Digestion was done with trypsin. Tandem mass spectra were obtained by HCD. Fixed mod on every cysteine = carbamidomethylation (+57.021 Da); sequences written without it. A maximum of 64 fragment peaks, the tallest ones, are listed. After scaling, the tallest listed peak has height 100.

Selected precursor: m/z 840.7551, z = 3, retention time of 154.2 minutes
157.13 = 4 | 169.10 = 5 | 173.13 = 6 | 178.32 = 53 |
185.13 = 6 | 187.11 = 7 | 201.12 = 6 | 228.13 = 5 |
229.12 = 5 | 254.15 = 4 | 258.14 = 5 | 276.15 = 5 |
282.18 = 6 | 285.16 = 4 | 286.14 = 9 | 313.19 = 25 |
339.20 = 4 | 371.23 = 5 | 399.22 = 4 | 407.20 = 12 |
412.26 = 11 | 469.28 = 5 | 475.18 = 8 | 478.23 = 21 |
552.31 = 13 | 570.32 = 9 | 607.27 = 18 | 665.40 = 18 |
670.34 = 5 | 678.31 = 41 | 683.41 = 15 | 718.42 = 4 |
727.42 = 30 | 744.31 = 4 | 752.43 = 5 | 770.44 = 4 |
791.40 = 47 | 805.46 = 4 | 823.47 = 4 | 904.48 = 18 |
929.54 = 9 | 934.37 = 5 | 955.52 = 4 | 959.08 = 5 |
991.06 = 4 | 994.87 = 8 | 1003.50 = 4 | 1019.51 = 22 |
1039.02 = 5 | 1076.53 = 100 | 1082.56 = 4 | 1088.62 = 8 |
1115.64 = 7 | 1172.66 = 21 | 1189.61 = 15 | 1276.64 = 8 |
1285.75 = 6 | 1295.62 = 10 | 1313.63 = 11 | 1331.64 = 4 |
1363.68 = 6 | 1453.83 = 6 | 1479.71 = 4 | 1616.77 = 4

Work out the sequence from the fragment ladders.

The precursor, m/z 840.7551 with charge state 3+, has neutral mass 2519.243 Da.

The y series is read from the C-terminus and starts from water plus a proton (19.018):
y2 276.15: +257.13 = a gap, perhaps A + W, or E + K, or R + T
y3 407.20: +131.05 = M
y4 478.23: +71.03 = A
y5 607.27: +129.04 = E
y6 678.31: +71.04 = A
y7 791.40: +113.09 = L/I
y8 904.48: +113.08 = L/I
y9 1019.51: +115.03 = D
y10 1076.53: +57.02 = G
y11 1189.61: +113.08 = L/I
y12 1276.64: +87.03 = S
y13 1363.68: +87.04 = S
From the last y ion to the intact peptide (MH+): 1156.57 = a gap that this step does not resolve

The b ions, taken from the N-terminus, build up from a proton (1.007):
b2 185.13: +184.12 = a gap, perhaps A + L/I
b3 313.19: +128.06 = Q
b4 412.26: +99.07 = V
b5 469.28: +57.02 = G
b6 570.32: +101.04 = T
b7 683.41: +113.09 = L/I
b8 770.44: +87.03 = S
b10 955.52: +185.08 = a gap, perhaps A + N, or G + Q
b ion 1331.64: +376.12 = a gap that this step does not resolve
b ion 1616.77: +285.13 = a gap, perhaps E + R, or V + W

Given the precursor mass, the b ion at 955.52 and the y ion at 1363.68 break bonds that are 202.06 apart: a gap, perhaps A + M, or D + S

Putting the steps together: [184.12]QVGTLS[185.08][202.06]SSLGDLLAEAM[257.13]. This is not a full sequence. L is written for L/I.

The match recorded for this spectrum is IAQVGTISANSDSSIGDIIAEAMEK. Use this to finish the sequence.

The gap of 184.12 is IA, calculated 184.121.
The gap of 185.08 is AN, calculated 185.080.
The gap of 202.06 is SD, calculated 202.059.
The gap of 257.13 is EK, calculated 257.138.
Calculated mass 2519.242 Da; observed 2519.243 Da.

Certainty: firm, 99%
Fragment ions: 276.15 y2, 407.20 y3, 478.23 y4, 607.27 y5, 678.31 y6, 791.40 y7, 904.48 y8, 1019.51 y9, 1076.53 y10, 1189.61 y11, 1276.64 y12, 1363.68 y13, 185.13 b2, 313.19 b3, 412.26 b4, 469.28 b5, 570.32 b6, 683.41 b7, 770.44 b8, 955.52 b10, 1331.64 b14, 1616.77 b17, 258.14 y2-H2O, 552.31 b6-H2O, 665.40 b7-H2O, 752.43 b8-H2O, 823.47 b9-H2O, 1313.63 b14-H2O, 157.13 a2, 173.13 int. IS-CO, 201.12 int. IS, 228.13 int. QV, 229.12 int. DI, 285.16 int. QVG, 286.14 int. IGD, 371.23 int. VGTI, 399.22 int. IGDI